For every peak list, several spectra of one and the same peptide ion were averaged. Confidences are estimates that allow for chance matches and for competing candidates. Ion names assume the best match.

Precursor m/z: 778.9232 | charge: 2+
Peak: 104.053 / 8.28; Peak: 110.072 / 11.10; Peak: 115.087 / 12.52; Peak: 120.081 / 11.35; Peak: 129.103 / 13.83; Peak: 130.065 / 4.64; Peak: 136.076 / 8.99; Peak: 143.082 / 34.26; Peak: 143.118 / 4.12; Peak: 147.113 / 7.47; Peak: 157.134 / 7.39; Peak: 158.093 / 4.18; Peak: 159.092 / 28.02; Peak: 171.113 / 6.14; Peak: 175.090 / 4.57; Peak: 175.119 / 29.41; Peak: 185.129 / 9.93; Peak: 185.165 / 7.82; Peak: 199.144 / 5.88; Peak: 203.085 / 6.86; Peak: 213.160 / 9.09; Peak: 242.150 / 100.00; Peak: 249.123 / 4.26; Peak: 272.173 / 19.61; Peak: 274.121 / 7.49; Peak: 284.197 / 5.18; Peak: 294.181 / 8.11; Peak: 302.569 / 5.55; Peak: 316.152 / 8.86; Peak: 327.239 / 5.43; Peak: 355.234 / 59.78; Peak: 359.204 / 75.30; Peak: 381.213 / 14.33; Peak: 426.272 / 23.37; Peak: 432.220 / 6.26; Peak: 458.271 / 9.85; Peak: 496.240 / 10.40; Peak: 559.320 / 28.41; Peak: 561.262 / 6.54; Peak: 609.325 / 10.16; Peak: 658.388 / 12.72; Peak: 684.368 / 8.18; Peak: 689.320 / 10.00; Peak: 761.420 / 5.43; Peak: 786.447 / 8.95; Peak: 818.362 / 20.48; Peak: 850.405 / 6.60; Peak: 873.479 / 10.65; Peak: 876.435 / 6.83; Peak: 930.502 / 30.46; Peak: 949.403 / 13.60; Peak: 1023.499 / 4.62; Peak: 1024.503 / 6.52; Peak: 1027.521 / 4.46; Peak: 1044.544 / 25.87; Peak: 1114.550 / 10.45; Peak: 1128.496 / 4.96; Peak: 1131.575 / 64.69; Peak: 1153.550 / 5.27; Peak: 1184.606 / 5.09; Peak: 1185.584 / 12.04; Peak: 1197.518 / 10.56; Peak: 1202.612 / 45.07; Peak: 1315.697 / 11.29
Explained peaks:
175.119 → y1
272.173 → y2
359.204 → y3
458.271 → y4
559.320 → y5
658.388 → y6
786.447 → y7
873.479 → y8
930.502 → y9
1044.544 → y10
1131.575 → y11
1202.612 → y12
1315.697 → y13
143.082 → b1
242.150 → b2
355.234 → b3
426.272 → b4
684.368 → b7
158.093 → y1-NH3
1027.521 → y10-NH3
1114.550 → y11-NH3
1184.606 → y12-H2O
1185.584 → y12-NH3
115.087 → a1
327.239 → a3
157.134 → int LA-CO
185.129 → int LA
185.165 → int VL-CO
213.160 → int VL
284.197 → int VLA
Best candidate: [Carbamyl]-VVLASNGSQVTVSPR - 99%
Mods: carbamylation on the N-terminus | Elemental formula: C65H113N21O23 | Organism: Escherichia coli | Order not shown by the fragments: none

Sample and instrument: Sample from Escherichia coli. The experiment used HCD for fragmentation.